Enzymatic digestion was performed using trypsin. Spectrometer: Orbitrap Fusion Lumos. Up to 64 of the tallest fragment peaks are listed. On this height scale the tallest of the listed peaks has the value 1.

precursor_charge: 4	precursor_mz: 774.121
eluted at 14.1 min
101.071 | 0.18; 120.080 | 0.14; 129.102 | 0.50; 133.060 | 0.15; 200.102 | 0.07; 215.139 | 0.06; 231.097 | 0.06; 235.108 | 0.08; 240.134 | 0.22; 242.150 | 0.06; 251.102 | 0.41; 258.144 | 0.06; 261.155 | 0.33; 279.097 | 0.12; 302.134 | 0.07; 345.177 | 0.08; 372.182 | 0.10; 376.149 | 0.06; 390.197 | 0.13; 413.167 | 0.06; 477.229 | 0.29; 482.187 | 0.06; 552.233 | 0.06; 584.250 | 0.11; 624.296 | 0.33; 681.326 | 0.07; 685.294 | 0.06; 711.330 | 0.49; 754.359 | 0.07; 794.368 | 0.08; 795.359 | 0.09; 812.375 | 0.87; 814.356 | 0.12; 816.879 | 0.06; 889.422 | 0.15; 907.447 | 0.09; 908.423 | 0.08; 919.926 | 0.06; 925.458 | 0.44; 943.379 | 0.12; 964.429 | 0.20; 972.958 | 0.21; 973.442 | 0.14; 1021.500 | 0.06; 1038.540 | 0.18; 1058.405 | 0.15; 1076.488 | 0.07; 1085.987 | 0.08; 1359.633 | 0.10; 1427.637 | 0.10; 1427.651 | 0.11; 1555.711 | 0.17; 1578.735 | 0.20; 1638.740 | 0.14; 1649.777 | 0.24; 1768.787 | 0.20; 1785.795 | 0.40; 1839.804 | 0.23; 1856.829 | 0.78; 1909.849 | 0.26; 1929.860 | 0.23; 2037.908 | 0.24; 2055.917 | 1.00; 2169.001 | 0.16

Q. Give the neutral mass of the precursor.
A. Computed: 3092.455 Da. Method: (m/z − 1.00728) × 4.

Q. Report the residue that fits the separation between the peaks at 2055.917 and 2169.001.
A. That is a gap of 113.084, so it matches leucine or isoleucine (L/I) (residue mass 113.084).

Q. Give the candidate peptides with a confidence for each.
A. DYPAHTEEDKQIQTEAAQLLTSFSEKN (prob. 0.99)

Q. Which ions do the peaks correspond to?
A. 101.071 -> Q immonium, 120.080 -> F immonium, 133.060 -> y1, 200.102 -> internal-AQ, 215.139 -> internal-LT, 231.097 -> internal-TE, 235.108 -> internal-SF, 240.134 -> internal-EK-H2O, 242.150 -> internal-QI, 251.102 -> a2, 258.144 -> internal-EK, 261.155 -> y2, 279.097 -> b2, 302.134 -> internal-TEA, 345.177 -> internal-SEK, 372.182 -> y3-H2O, 376.149 -> b3, 390.197 -> y3, 477.229 -> y4, 584.250 -> b5, 624.296 -> y5, 685.294 -> b6, 711.330 -> y6, 794.368 -> y7-H2O, 795.359 -> y7-NH3, 812.375 -> y7, 907.447 -> y8-H2O, 908.423 -> y8-NH3, 925.458 -> y8, 943.379 -> b8, 964.429 -> b17^2, 1038.540 -> y9, 1058.405 -> b9, 1076.488 -> b19-NH3^2, 1427.637 -> b12, 1555.711 -> b13, 1638.740 -> b14-H2O, 1649.777 -> y15-NH3, 1785.795 -> b15, 1839.804 -> b16-NH3, 1856.829 -> b16, 1909.849 -> b17-H2O, 2037.908 -> b18-H2O, 2055.917 -> b18, 2169.001 -> b19

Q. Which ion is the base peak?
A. Identity of m/z 2055.917: b18 - the first 18 residues (DYPAHTEEDKQIQTEAAQ), charge 1+.

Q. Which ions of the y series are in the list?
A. y1, y2, y3, y4, y5, y6, y7, y8 and y9.

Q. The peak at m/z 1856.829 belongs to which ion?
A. It is b16 at m/z 1856.829: the first 16 residues (DYPAHTEEDKQIQTEA), charge 1+.

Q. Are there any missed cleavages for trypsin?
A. Number missed: 2, directly after K10 and K26.